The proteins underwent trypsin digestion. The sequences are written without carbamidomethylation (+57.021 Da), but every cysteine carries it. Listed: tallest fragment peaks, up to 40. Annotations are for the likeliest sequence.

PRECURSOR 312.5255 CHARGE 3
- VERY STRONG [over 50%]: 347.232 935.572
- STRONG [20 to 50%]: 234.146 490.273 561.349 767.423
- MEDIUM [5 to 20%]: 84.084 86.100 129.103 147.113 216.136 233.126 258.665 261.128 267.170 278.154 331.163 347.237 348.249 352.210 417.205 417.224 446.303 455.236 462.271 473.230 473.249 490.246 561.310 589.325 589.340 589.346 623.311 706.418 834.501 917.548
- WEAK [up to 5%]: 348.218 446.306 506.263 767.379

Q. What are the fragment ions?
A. 147.113: y1, 234.146: y2, 347.232: y3, 446.303: y4, 706.418: y6, 834.501: y7, 490.273: b4, 589.340: b5, 129.103: y1-H2O, 216.136: y2-H2O, 473.249: b4-NH3, 462.271: a4, 561.349: a5, 935.572: precursor, 84.084: imm(K-NH3)

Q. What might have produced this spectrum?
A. TKPYVLSK
Match probability: 99%
Alternative assignments: -

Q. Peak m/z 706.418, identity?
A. m/z 706.418, ion y6, the last 6 residues (PYVLSK), charge 1+.